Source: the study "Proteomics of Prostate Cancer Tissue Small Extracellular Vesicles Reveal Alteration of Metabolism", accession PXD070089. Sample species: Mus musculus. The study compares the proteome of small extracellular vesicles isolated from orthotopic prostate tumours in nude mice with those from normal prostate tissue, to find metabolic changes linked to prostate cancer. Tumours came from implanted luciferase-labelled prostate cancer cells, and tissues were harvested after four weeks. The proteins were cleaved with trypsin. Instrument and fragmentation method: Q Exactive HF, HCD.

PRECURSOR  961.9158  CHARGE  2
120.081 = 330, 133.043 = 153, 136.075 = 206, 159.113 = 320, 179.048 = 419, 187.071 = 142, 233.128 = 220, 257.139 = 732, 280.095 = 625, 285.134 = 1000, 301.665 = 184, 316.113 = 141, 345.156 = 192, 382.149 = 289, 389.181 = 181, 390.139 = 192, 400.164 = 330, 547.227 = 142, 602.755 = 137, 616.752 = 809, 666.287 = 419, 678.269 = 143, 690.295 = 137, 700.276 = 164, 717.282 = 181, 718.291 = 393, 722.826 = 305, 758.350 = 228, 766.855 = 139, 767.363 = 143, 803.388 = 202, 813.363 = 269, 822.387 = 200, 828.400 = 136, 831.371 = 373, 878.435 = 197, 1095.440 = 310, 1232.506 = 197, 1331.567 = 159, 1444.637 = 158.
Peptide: HFDFMGTC(cam)VHVLAQTC(cam)
Estimated confidence: highly likely
Modified residues: carbamidomethylation on C8 and carbamidomethylation on C16
Molecular formula: C83H123N23O24S3
Calculated monoisotopic mass: 1921.8273 Da
Precursor mass error: -5.4 ppm
Explained intensity: 69%
Protein: Mucin-2 (Fcgbpl1, E9PVG8)
Residues: 849-864
Protein's organism: Mus musculus
Neutral mass: 1921.817 Da
Matched peaks: {"immonium F": 120.081, "immonium C(cam)": 133.043, "y1": 179.048, "a2": 257.139, "y2": 280.095, "b2": 285.134, "b3-H2O": 382.149, "y3-H2O": 390.139, "b3": 400.164, "b4": 547.227, "b10 2+": 616.752, "b11 2+": 666.287, "b5": 678.269, "b6-H2O": 717.282, "b12 2+": 722.826, "b13 2+": 758.350, "b14-H2O 2+": 813.363, "b14 2+": 822.387, "y7": 828.400, "b9": 1095.440, "b10": 1232.506, "b11": 1331.567, "b12": 1444.637}